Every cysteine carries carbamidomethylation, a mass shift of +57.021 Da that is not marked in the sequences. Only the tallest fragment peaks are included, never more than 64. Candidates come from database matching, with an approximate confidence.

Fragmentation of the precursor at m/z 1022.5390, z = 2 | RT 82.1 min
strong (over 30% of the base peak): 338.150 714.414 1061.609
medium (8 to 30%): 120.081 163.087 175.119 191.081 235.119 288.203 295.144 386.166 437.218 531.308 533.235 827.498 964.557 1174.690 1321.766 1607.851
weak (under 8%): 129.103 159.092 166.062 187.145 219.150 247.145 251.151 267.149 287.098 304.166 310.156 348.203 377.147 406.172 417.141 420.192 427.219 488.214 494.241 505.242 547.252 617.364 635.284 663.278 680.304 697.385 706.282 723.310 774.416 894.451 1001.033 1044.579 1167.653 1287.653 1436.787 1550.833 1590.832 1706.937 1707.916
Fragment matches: y1 at 175.119, y2 at 288.203, y5 at 617.364, y6 at 714.414, y7 at 827.498, y8 at 964.557, y9 at 1061.609, y9++ at 531.308, y10 at 1174.690, y11 at 1321.766, y12 at 1436.787, y13 at 1550.833, y14 at 1607.851, b1 at 191.081, b2 at 338.150, b3 at 437.218, b4 at 494.241, b6 at 723.310, y6-NH3 at 697.385, y9-NH3 at 1044.579, y14-NH3 at 1590.832, b6-NH3 at 706.282, a1 at 163.087, a2 at 310.156, FV-CO internal at 219.150, PH internal at 235.119, FV internal at 247.145, HL internal at 251.151, GND internal at 287.098, FVG internal at 304.166, LPH internal at 348.203, NDF internal at 377.147, VGND internal at 386.166, PSLE internal at 427.219, imm F at 120.081
Candidates, best first:
1. [+43.0058]-FFVGNDFLPHLPSLEIR | 0.99
Mods: carbamylation on the N-terminus | Chemical formula: C97H142N24O25 | Precursor mass error: +2.8 ppm | Bonds covered: 14 of 16 | Taxon: Homo sapiens

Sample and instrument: The sample comes from Homo sapiens. Conditions of this sample: clinical group: histologically normal; time: adult; material: monocytes; extract: basic reversed-phase peptide fractionation; method: basic reversed-phase fractionation, LTQ Orbitrap Elite; fraction: 05. The data were collected using HCD fragmentation.